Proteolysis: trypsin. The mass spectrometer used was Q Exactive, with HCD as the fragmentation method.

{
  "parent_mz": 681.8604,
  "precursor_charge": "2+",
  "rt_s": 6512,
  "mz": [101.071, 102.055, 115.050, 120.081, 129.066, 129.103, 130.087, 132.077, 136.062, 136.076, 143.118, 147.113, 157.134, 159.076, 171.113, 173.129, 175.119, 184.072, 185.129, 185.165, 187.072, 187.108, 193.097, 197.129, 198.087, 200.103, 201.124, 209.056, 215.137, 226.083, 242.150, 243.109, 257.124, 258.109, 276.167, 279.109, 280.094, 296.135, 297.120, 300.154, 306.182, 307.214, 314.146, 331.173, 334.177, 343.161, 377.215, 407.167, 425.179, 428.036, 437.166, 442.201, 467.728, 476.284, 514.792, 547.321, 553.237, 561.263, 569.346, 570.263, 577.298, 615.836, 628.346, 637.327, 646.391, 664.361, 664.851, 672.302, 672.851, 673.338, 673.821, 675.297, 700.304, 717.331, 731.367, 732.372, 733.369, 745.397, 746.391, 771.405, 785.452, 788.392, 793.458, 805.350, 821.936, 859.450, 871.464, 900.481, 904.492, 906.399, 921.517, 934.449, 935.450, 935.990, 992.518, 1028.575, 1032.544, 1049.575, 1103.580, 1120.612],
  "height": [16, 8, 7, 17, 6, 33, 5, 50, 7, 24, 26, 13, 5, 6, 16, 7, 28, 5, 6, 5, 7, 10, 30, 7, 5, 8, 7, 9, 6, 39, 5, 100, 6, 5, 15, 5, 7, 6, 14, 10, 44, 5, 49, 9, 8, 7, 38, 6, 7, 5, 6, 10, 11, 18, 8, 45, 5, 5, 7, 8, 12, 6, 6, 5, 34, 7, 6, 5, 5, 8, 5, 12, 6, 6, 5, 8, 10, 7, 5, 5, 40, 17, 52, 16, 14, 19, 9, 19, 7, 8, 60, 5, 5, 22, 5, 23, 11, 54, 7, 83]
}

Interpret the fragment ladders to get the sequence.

Precursor: m/z 681.8604; charge: 2+; neutral mass: 1361.706 Da.

In the y series, reading runs from the C-terminus and begins at water plus a proton (19.018):
y1 175.119: +156.101 = R
y2 276.167: +101.048 = T
y3 377.215: +101.048 = T
y4 476.284: +99.069 = V
y5 547.321: +71.037 = A
y6 646.391: +99.070 = V
y7 793.458: +147.067 = F
y8 921.517: +128.059 = Q
y9 1049.575: +128.058 = Q
y10 1120.612: +71.037 = A
Interval from the last y ion to the full peptide (MH+): 242.10 = a gap that could be N + Q

We read the b series from the N-terminus, starting from a proton (1.007):
b2 243.109: +242.102 = a gap that could be N + Q
b3 314.146: +71.037 = A
b4 442.201: +128.055 = Q
b5 570.263: +128.062 = Q
b6 717.331: +147.068 = F

Result: <gap 242.102>AQQFVAVTTR, incomplete where a mass is shown.

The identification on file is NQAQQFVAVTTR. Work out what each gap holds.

Gap 242.102 -> NQ (242.102)
The whole peptide comes to 1361.705 Da, against 1361.706 measured.

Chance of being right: 0.99
Annotation:
101.071 → imm Q
120.081 → imm F
143.118 → int. VA-28
171.113 → int. VA
173.129 → int. VT-28
175.119 → y1
200.103 → int. QA
201.124 → int. VT
226.083 → b2-17
243.109 → b2
257.124 → int. QQ
276.167 → y2
296.135 → b3-18
297.120 → b3-17
314.146 → b3
377.215 → y3
425.179 → b4-17
442.201 → b4
476.284 → y4
547.321 → y5
553.237 → b5-17
570.263 → b5
615.836 → y11-18^2
646.391 → y6
672.851 → precursor-18^2
700.304 → b6-17
717.331 → b6
793.458 → y7
904.492 → y8-17
921.517 → y8
1032.544 → y9-17
1049.575 → y9
1103.580 → y10-17
1120.612 → y10